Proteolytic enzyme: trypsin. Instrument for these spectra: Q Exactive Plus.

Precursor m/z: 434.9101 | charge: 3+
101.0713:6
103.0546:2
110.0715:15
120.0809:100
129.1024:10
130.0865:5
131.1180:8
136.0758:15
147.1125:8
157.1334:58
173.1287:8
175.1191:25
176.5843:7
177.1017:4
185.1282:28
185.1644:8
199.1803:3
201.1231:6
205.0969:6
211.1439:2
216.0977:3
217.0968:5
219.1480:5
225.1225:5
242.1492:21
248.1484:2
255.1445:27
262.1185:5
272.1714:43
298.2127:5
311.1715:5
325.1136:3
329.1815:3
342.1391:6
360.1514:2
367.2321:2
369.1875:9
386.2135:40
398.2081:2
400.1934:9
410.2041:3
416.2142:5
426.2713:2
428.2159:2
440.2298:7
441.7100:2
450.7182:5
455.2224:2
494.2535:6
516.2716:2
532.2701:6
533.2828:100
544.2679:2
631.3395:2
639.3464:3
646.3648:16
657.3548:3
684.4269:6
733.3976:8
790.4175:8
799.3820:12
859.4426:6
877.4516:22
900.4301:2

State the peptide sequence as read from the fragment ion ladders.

The neutral mass is 1301.708 Da for the 3+ precursor at m/z 434.9101.

y series read C-terminus first; origin at water plus a proton (19.018):
y1 175.1191: +156.1013 = R
y2 272.1714: +97.0523 = P
y3 386.2135: +114.0421 = N
y4 533.2828: +147.0693 = F
y5 646.3648: +113.0820 = L/I
y6 733.3976: +87.0328 = S
y7 790.4175: +57.0199 = G
y8 877.4516: +87.0341 = S
Final y -> MH+: 425.26 = unidentified residues

b series, read from the N-terminus, starting from a proton (1.007):
b2 185.1282: +184.1209 = possibly A + L/I (order not shown)
b3 298.2127: +113.0845 = L/I
b4 426.2713: +128.0586 = Q
b 657.3548: +231.0835 = possibly A + C(+57.02) (order not shown)

Result: [gap 184.1209]LQSGSLFNPR, incomplete where a mass is shown. Mass does not tell L from I, so L stands for either.

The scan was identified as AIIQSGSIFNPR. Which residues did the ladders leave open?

The gap of 184.1209 is AI, calculated 184.121.
Calculated mass 1301.709 Da; observed 1301.708 Da.

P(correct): 99%
Peak annotations: 175.1191 [y_1], 272.1714 [y_2], 386.2135 [y_3], 533.2828 [y_4], 646.3648 [y_5], 733.3976 [y_6], 790.4175 [y_7], 877.4516 [y_8], 185.1282 [b_2], 298.2127 [b_3], 426.2713 [b_4], 657.3548 [b_7], 255.1445 [y_2-17], 369.1875 [y_3-17], 859.4426 [y_8-18], 494.2535 [y_9-18^2], 639.3464 [b_7-18], 157.1334 [a_2], 173.1287 [internal SI-28], 201.1231 [internal SI], 216.0977 [internal QS], 242.1492 [internal IQ], 262.1185 [internal FN], 311.1715 [internal IQS-18], 329.1815 [internal IQS], 360.1514 [internal QSGS], 101.0713 [Q immonium], 120.0809 [F immonium]